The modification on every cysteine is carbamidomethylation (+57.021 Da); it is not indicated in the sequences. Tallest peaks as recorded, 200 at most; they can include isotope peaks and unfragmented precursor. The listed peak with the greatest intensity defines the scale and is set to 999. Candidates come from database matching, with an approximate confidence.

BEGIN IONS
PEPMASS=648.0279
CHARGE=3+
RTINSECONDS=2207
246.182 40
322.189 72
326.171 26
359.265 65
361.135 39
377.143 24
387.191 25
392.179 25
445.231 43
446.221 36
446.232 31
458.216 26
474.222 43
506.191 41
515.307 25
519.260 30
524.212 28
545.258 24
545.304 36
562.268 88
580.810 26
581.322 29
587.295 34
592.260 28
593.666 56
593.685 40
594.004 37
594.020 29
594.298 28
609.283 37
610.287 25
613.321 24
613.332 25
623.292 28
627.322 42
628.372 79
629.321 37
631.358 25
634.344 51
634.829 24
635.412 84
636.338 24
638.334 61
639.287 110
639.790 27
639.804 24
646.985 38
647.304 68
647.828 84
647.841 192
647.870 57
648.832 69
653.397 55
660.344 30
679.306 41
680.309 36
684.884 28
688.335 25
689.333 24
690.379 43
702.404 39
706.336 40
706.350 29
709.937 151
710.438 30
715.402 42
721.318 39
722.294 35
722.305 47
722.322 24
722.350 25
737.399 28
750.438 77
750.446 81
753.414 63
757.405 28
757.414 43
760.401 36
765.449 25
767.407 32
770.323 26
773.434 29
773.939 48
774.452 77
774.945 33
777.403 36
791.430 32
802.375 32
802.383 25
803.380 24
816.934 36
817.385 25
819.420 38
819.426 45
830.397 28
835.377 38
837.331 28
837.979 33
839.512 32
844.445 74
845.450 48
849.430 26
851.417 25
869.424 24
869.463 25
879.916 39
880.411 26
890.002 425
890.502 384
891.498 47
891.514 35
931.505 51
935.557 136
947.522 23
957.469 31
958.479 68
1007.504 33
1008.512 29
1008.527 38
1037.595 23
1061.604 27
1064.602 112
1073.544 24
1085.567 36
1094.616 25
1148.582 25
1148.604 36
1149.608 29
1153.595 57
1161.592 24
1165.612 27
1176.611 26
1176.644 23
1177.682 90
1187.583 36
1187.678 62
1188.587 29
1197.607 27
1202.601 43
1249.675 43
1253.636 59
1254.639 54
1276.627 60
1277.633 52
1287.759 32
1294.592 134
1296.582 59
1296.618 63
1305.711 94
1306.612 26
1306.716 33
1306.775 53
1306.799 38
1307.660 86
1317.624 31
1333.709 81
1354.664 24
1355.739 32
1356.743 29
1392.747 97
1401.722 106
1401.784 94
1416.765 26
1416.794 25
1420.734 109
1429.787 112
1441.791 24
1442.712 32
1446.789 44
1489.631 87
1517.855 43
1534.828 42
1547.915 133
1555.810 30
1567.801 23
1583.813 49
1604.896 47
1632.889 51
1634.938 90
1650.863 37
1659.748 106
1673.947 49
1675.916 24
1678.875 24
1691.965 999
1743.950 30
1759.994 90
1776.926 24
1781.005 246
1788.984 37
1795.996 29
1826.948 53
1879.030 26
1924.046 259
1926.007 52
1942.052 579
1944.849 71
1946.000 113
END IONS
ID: YSGSELKLEGKDYLIVK, confident
Mods: none
Precursor mass error: +8.2 ppm
Share of listed intensity explained: 35%
Bonds covered: 13 of 16
Protein match: Co-chaperonin GroES (groES, A0A3M7L5Y8)
Observed mass: 1941.062 Da
Ions assigned: 246.182 (y2), 359.265 (y3), 635.412 (y5), 750.438 (y6), 935.557 (y8), 1064.602 (y9), 1177.682 (y10), 653.397 (y11 2+), 709.937 (y12 2+), 1547.915 (y13), 774.452 (y13 2+), 1634.938 (y14), 1691.965 (y15), 890.002 (y16 2+), 593.666 (y16 3+), 1007.504 (b9), 1307.660 (b12), 1583.813 (b14), 1287.759 (y11-H2O), 765.449 (y13-H2O 2+), 1673.947 (y15-H2O), 837.979 (y15-NH3 2+), 377.143 (b4-H2O), 506.191 (b5-H2O), 1678.875 (b15-H2O), 1555.810 (a14), 1942.052 (prec), 361.135 (int. SGSE), 387.191 (int. GSEL), 594.004 (y16 3+ isotope), 710.438 (y12 2+ isotope), 890.502 (y16 2+ isotope), 1008.512 (b9 isotope)

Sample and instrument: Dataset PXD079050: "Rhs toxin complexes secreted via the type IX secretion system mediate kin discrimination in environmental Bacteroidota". Source organism: Chryseobacterium nematophagum. Recorded for this sample: material: culture supernatant (secreted proteins); time: overnight culture; extract: TCA precipitation. Proteins were subjected to digestion with trypsin. The measurements were made on timsTOF HT.